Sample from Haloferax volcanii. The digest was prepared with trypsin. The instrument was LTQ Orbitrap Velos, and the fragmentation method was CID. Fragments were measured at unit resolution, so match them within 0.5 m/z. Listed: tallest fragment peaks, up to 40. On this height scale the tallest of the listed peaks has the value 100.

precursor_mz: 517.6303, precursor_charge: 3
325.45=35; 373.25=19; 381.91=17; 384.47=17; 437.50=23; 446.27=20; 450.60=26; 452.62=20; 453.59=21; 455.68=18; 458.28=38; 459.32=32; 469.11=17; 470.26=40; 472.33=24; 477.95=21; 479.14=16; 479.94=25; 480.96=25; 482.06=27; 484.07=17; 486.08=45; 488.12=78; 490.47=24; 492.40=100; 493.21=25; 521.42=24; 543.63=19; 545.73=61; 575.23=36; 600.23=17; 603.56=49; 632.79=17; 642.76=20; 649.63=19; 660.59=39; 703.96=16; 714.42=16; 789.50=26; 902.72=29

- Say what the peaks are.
    325.45 b5++
  381.91 b6++
  437.50 b7-H2O++
  446.27 b7++
  458.28 y4
  479.94 y12+++
  521.42 b4
  545.73 y5
  649.63 b5
  660.59 y6
  789.50 y7
  902.72 y8

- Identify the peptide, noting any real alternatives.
    NRIHKLEDSGIIR [0.99]

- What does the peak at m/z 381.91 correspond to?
  Ion b6++ is the peak at m/z 381.91: the first 6 residues (NRIHKL), charge 2+.

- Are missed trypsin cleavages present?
  Total missed: 2 (after R2 and K5).